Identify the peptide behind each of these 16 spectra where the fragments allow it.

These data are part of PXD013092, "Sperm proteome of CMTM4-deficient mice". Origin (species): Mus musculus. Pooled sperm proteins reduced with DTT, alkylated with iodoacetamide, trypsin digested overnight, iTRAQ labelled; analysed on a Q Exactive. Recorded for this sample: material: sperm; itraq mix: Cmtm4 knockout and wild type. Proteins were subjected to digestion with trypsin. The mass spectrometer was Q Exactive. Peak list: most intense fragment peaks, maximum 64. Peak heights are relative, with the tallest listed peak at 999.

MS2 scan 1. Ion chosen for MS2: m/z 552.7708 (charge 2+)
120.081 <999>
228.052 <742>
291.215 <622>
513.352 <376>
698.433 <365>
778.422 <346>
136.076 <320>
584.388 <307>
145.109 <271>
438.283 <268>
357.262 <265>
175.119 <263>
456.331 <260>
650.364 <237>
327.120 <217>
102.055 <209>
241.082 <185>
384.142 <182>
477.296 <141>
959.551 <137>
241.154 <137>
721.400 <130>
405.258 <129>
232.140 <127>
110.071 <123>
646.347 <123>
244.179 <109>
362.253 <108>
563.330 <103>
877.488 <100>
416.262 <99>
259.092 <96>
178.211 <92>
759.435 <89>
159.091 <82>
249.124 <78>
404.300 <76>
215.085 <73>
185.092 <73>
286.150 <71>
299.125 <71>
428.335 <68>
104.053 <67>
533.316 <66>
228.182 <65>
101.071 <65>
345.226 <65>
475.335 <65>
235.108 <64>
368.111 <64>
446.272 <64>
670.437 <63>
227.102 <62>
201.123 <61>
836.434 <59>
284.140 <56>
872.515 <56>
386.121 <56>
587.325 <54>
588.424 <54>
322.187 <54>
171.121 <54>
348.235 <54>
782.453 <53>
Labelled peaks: none made
ID: unassigned
Measured neutral mass: 1103.527 Da

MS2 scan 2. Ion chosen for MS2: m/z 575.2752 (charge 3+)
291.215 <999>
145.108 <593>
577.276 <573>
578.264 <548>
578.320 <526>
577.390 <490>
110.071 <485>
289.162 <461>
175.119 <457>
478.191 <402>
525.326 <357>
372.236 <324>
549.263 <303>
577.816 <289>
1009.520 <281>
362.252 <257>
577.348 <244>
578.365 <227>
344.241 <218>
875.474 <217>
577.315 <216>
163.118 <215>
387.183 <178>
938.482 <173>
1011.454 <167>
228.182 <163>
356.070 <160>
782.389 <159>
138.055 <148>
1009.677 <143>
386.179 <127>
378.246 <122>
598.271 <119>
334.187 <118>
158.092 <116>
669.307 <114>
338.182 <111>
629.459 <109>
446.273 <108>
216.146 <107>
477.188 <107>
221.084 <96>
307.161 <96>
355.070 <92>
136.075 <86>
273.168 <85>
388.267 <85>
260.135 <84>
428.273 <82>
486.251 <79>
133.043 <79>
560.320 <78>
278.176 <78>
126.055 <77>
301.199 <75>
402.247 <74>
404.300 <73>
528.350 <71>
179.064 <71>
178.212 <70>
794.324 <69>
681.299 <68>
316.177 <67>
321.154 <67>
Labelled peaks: none made
ID: unknown
Measured neutral mass: 1722.804 Da

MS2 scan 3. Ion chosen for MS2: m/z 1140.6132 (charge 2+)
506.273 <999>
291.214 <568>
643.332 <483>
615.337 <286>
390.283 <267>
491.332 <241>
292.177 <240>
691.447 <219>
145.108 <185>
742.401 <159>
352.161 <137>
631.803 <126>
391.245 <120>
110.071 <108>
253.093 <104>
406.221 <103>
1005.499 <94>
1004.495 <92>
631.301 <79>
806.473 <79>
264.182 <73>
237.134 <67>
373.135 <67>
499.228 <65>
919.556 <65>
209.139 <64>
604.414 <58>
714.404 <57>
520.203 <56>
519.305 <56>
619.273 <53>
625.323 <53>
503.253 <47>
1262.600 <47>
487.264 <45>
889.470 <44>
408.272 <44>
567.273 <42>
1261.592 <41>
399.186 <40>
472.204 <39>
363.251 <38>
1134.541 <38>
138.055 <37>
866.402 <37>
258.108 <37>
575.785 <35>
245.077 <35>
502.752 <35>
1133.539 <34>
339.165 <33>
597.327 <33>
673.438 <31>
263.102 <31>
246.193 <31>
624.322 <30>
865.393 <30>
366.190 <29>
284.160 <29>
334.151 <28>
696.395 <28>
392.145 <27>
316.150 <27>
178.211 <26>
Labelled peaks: none made
ID: not identified
Measured neutral mass: 2279.212 Da

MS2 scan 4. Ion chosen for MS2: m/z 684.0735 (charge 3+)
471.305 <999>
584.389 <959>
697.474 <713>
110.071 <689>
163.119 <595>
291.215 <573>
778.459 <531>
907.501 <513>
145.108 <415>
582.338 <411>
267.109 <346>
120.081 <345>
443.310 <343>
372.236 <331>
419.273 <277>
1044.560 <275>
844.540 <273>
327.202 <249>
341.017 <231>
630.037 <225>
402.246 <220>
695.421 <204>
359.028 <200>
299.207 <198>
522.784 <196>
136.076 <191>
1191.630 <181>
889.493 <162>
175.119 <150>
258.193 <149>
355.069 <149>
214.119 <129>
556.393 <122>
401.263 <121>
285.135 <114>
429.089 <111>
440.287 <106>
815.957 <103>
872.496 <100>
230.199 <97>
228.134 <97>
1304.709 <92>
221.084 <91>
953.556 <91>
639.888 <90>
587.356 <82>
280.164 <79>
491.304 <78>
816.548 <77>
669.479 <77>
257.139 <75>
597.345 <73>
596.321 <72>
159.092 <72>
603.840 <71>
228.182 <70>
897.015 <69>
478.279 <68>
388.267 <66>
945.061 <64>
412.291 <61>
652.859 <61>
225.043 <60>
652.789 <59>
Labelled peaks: none made
ID: no reliable match
Measured neutral mass: 2049.199 Da

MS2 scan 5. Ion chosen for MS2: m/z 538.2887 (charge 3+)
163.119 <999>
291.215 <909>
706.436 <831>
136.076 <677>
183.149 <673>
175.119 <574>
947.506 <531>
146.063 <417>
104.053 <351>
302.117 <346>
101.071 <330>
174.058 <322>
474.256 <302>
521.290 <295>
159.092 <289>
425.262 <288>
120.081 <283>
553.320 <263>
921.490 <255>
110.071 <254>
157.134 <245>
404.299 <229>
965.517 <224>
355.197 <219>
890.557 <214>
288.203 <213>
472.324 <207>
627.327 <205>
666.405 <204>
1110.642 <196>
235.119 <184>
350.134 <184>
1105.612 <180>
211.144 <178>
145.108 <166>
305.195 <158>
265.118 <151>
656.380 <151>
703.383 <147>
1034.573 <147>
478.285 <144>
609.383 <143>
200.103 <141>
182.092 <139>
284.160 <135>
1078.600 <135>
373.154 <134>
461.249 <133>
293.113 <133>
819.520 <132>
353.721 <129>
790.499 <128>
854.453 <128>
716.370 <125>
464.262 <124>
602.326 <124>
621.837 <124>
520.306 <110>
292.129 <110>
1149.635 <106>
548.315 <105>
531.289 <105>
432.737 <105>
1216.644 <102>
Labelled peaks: none made
ID: no confident match
Measured neutral mass: 1611.844 Da

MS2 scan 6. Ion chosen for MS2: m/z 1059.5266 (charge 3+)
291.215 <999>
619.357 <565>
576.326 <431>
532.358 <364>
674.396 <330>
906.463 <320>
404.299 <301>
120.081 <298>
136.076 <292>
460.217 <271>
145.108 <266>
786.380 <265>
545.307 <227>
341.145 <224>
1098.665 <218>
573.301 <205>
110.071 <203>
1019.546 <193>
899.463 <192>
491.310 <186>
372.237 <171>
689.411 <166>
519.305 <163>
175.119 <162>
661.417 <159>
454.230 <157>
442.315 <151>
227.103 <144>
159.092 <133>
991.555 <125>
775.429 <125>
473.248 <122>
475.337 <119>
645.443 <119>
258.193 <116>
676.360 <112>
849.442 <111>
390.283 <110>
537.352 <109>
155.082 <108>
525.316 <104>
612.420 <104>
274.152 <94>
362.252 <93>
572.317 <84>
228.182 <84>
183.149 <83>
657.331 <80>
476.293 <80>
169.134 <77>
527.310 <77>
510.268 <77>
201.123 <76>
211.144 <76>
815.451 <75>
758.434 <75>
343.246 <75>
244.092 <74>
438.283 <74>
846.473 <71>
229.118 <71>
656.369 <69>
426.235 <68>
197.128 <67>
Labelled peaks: 291.215 [y1], 476.293 [y3], 674.396 [y5], 510.268 [b3], 657.331 [b4], 786.380 [b5], 899.463 [b6], 341.145 [internal-QDP], 454.230 [internal-IQDP], 120.081 [imm F], 136.076 [imm Y], 145.108 [whole tag]
ID: [iTRAQ4plex]-TTYFEIFTAGAGMGEVEVVIQDPTGQK[iTRAQ4plex] - 55%
Measured neutral mass: 3175.558 Da

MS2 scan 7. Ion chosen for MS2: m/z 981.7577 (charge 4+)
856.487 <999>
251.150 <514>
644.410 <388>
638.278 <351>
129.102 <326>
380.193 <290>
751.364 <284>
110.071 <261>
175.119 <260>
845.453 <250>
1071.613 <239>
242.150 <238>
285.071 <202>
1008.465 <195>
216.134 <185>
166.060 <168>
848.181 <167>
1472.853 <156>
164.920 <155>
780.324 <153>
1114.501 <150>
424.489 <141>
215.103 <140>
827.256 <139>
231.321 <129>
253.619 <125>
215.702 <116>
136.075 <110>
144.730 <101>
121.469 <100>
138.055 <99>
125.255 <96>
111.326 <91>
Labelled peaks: none made
ID: no peptide assigned
Measured neutral mass: 3923.002 Da

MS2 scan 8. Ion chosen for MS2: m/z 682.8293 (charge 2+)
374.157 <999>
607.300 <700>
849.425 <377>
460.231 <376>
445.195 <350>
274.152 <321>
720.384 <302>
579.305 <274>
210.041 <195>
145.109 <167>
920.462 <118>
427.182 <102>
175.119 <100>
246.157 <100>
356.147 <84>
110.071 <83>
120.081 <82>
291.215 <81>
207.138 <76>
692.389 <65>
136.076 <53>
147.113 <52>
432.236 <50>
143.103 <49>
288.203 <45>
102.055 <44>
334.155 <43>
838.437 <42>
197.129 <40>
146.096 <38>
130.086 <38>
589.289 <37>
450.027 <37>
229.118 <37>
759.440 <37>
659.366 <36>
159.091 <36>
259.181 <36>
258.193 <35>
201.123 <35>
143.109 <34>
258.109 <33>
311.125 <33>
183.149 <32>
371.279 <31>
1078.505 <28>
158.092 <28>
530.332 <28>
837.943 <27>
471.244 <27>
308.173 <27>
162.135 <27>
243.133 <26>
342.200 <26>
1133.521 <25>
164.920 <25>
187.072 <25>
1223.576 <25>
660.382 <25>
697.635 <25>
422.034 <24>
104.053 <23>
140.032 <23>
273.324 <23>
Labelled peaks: none made
ID: no peptide assigned
Measured neutral mass: 1363.644 Da

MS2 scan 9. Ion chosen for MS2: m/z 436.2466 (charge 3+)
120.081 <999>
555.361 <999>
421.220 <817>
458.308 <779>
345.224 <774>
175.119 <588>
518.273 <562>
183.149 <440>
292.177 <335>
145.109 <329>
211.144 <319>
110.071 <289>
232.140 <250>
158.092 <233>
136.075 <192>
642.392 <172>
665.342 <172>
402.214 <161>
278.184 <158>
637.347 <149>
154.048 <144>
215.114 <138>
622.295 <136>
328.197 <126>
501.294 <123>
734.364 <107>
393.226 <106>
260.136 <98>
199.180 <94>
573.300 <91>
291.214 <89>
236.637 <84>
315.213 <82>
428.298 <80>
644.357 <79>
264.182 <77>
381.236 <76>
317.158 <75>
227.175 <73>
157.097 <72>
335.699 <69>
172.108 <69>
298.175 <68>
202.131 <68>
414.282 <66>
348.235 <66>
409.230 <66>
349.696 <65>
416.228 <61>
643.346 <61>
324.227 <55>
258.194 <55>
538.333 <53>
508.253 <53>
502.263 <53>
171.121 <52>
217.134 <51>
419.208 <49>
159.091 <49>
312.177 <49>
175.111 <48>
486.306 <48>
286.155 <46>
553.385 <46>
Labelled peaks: 175.119 [y1], 232.140 [b1], 345.224 [b2], 458.308 [b3], 555.361 [b4], 158.092 [y1-NH3], 324.227 [internal-LLP], 502.263 [internal-LPQY], 136.075 [imm Y], 145.109 [whole tag]
ID: [iTRAQ4plex]-SLLPQYQSAR - 40%
Measured neutral mass: 1305.718 Da

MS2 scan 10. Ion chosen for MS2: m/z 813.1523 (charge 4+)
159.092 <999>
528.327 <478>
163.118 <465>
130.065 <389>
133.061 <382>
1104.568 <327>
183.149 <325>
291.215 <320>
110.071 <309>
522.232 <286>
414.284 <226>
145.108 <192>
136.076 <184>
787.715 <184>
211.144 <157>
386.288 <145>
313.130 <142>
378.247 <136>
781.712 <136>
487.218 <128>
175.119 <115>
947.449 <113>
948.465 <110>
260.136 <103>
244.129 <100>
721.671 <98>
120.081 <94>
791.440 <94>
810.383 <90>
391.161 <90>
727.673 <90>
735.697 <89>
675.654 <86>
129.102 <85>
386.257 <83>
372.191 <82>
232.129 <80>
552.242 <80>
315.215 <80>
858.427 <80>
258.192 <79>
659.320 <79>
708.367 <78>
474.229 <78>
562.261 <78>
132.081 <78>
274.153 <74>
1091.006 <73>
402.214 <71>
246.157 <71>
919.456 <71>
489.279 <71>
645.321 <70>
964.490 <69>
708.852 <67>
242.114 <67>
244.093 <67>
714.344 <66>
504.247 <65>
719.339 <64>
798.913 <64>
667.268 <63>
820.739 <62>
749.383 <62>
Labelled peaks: none made
ID: no reliable match
Measured neutral mass: 3248.580 Da

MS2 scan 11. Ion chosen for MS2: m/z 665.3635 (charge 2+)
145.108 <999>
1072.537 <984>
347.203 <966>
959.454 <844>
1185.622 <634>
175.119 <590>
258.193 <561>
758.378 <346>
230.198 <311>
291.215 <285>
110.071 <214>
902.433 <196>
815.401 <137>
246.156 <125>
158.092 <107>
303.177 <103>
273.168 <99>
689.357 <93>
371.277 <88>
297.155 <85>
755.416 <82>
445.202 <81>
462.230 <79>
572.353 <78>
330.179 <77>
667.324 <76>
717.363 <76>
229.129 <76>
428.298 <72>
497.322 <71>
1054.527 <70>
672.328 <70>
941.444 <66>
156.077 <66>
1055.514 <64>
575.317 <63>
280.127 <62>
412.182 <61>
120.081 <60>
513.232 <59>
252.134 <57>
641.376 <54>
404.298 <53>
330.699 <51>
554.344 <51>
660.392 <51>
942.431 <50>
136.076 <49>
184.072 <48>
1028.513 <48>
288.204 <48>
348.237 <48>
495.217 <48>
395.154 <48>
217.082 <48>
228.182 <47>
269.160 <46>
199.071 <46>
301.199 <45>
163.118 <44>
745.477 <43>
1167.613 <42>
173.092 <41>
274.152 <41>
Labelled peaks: none made
ID: none found
Measured neutral mass: 1328.712 Da

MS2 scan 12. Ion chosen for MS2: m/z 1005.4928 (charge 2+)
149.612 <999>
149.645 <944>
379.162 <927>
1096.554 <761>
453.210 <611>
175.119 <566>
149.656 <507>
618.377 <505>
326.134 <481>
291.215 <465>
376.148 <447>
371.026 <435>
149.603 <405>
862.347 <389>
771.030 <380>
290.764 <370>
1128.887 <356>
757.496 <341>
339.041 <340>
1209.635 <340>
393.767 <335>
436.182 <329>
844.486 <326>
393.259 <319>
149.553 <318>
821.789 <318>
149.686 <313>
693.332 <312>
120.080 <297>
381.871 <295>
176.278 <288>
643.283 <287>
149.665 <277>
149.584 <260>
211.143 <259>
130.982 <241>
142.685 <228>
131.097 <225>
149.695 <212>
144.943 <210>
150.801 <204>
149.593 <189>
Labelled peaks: none made
ID: no confident match
Measured neutral mass: 2008.971 Da

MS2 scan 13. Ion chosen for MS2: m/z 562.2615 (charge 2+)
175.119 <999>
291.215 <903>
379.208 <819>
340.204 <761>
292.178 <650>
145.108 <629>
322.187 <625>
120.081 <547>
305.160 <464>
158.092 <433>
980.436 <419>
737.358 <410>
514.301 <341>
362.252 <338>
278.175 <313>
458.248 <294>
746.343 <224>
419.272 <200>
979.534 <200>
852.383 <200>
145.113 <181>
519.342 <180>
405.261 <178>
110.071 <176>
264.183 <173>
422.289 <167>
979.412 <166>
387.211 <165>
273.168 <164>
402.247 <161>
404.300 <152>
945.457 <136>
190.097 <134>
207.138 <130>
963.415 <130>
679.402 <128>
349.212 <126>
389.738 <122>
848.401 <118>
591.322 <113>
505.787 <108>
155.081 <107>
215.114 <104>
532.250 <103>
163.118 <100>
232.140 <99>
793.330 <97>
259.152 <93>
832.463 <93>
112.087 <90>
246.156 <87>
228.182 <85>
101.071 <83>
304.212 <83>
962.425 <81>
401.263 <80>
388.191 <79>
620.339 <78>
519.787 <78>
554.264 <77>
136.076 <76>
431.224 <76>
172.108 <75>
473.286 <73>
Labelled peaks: 175.119 [y1], 793.330 [y7], 158.092 [y1-NH3], 112.087 [imm R-NH3], 145.108 [whole tag]
ID: [iTRAQ4plex]-WDEEASSR - 30%
Measured neutral mass: 1122.508 Da

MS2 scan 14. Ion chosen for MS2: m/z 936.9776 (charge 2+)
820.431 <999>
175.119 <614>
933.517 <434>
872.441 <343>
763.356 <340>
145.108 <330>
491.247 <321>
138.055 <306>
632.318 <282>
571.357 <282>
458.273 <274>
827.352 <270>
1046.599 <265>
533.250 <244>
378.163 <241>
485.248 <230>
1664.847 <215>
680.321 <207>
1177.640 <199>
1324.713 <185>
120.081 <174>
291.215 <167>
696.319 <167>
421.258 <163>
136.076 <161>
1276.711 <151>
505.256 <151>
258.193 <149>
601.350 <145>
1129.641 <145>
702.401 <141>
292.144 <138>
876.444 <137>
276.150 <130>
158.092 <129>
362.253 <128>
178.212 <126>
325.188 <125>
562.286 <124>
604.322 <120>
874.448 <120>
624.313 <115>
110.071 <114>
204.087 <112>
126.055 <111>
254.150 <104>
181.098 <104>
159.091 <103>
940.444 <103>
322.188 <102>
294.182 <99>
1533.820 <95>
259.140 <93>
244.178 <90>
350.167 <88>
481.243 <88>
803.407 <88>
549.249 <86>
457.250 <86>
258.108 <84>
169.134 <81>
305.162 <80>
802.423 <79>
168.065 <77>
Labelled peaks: none made
ID: unassigned
Measured neutral mass: 1871.941 Da

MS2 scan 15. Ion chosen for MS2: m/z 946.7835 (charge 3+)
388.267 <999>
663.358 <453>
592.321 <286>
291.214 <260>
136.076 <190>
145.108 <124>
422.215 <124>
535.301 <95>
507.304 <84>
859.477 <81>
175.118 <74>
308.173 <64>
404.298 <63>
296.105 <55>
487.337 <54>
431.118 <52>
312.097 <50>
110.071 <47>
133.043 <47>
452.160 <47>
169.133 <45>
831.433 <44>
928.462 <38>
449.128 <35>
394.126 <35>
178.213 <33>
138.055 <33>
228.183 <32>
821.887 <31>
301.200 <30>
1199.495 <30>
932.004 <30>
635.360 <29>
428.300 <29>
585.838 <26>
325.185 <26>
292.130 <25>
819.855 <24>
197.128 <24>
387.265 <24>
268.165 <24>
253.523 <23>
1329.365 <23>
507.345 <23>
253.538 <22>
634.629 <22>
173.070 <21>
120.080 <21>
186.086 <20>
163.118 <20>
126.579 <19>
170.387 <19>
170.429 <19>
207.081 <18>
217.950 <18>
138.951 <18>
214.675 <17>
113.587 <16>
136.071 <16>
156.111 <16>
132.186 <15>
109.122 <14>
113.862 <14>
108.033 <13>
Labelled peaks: none made
ID: unknown
Measured neutral mass: 2837.329 Da

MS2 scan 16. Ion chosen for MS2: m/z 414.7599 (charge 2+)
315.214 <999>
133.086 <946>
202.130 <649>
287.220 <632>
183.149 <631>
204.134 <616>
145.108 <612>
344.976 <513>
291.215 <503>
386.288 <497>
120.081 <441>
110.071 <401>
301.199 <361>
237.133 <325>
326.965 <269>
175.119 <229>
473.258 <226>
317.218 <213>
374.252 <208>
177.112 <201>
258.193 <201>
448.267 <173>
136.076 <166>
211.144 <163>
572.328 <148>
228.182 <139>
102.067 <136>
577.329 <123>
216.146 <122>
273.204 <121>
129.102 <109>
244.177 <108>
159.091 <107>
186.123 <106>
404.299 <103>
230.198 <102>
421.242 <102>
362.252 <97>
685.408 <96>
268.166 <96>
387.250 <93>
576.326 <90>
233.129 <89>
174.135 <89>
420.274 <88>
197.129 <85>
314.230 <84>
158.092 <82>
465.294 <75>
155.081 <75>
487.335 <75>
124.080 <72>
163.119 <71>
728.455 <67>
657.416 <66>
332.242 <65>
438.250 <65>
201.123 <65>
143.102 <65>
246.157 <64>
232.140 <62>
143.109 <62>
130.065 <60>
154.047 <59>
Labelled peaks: none made
ID: unknown
Measured neutral mass: 827.505 Da